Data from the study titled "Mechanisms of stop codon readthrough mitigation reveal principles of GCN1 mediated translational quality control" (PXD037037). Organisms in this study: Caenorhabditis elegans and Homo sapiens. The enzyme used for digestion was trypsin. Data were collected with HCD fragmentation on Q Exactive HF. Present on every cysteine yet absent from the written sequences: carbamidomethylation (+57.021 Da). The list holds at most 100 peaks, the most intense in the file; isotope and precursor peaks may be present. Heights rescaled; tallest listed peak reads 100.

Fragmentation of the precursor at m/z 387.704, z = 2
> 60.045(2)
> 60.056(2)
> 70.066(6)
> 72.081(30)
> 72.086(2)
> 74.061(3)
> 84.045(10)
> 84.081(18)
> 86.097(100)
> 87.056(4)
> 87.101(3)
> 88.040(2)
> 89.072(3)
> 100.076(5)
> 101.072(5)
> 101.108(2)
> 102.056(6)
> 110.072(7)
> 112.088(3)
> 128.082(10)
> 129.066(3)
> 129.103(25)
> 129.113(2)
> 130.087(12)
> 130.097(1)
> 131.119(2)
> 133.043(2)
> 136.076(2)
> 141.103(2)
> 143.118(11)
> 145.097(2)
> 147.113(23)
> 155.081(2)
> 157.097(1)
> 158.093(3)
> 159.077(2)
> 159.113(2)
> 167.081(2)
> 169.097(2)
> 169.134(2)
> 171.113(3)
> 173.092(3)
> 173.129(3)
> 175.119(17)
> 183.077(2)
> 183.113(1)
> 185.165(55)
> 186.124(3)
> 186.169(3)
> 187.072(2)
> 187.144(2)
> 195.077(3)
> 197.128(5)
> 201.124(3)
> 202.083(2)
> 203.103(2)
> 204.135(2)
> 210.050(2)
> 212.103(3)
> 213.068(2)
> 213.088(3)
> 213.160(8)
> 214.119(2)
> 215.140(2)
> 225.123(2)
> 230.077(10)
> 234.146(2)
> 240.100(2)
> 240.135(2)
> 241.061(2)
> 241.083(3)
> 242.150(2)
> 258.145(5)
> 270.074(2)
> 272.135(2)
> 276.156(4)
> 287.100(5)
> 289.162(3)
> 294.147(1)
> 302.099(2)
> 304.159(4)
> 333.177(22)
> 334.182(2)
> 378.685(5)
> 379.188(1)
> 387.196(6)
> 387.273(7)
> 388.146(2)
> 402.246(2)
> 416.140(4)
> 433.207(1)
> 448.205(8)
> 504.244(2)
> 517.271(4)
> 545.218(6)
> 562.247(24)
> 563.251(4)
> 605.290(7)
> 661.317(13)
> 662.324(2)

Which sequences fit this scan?
LVNDGEK - 99%

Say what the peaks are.
Imm-V 72.081 | Imm-E-H2O 84.045 | Imm-K-NH3 84.081 | Imm-L/I 86.097 | Imm-N 87.056 | Imm-L/I 13C 87.101 | Imm-D 88.040 | Imm-K 101.108 | Imm-E 102.056 | y1-H2O 129.103 | y1-NH3 130.087 | y1 147.113 | int. GE-CO 159.077 | a2 185.165 | int. VN-CO 186.124 | a2 13C 186.169 | int. GE 187.072 | int. ND-CO 202.083 | b2 213.160 | int. VN 214.119 | int. ND 230.077 | y2-H2O 258.145 | y2 276.156 | int. NDG 287.100 | int. DGE 302.099 | y3 333.177 | y3 13C 334.182 | int. NDGE 416.140 | y4 448.205 | y5-NH3 545.218 | y5 562.247 | y5 13C 563.251 | y6 661.317 | y6 13C 662.324